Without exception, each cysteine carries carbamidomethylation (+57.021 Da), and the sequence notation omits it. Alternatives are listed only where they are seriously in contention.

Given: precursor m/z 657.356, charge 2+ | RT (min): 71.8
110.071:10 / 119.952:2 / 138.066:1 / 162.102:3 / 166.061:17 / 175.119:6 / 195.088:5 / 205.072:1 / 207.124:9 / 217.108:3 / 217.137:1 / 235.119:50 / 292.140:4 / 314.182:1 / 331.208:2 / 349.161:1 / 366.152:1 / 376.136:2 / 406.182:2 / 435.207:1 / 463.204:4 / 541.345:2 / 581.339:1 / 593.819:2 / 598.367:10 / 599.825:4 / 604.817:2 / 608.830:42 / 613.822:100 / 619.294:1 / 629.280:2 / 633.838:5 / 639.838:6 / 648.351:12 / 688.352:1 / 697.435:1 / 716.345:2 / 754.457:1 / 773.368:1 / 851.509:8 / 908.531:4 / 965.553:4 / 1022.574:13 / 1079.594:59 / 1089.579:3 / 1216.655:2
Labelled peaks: 175.119 = y_1 +R, 331.208 = y_3 +GV, 541.345 = y_5 +PI, 598.367 = y_6 +G, 697.435 = y_7 +V, 754.457 = y_8 +G, 851.509 = y_9 +P, 908.531 = y_10 +G, 965.553 = y_11 +G, 1022.574 = y_12 +G, 1079.594 = y_13 +G, 1216.655 = y_14 +H, 608.830 = y_14 2+, 235.119 = b_2 +PH, 292.140 = b_3 +G, 349.161 = b_4 +G, 406.182 = b_5 +G, 463.204 = b_6 +G, 716.345 = b_9 +PGV, 773.368 = b_10 +G, 314.182 = y_3-NH3, 581.339 = y_6-NH3, 217.108 = b_2-H2O, 207.124 = a_2, 435.207 = a_6, 688.352 = a_9, 648.351 = p-H2O 2+, 195.088 = internal HG, 110.071 = imm. H
Best match: PHGGGGPGVGPIGVR (99%)
Modified residues: none
Formula: C57H92N20O16
Explained intensity: 63%
Bonds covered: 12 of 14
From protein: Glycine cleavage system P protein (A0A0F7SPZ1)
Species: Phaffia rhodozyma
Measured neutral mass: 1312.697 Da
Peptide ends: one end was not made by the enzyme

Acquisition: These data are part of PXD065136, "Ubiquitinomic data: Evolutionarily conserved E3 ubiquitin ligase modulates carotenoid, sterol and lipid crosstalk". In terms of species, the sample is from Phaffia rhodozyma. Proteolysis: trypsin. Fragment spectra were generated by HCD and measured on Q Exactive HF-X.